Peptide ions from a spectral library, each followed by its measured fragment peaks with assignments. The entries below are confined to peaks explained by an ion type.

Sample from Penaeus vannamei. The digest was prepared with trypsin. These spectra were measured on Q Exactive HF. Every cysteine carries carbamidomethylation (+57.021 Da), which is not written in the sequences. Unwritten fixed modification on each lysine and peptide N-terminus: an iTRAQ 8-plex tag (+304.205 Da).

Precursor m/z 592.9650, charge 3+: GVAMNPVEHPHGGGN
104.053, 416 imm. M / 110.072, 495 imm. H / 133.061, 135 y1 / 304.125, 59 y4 / 317.129, 46 internal AMN / 326.172, 46 internal PVE
362.232, 328 b1 / 406.186, 50 internal PHGGG / 433.309, 151 a2 / 441.182, 165 y5 / 461.301, 603 b2 / 463.232, 65 internal PVEH
500.731, 108 y10 2+ / 504.343, 70 a3 / 532.338, 999 b3 / 538.236, 474 y6 / 635.381, 57 a4 / 663.380, 302 b4
675.301, 55 y7 / 777.421, 502 b5 / 786.323, 97 y8-H2O / 804.338, 125 y8 / 1000.458, 208 y10
Probability correct: 99%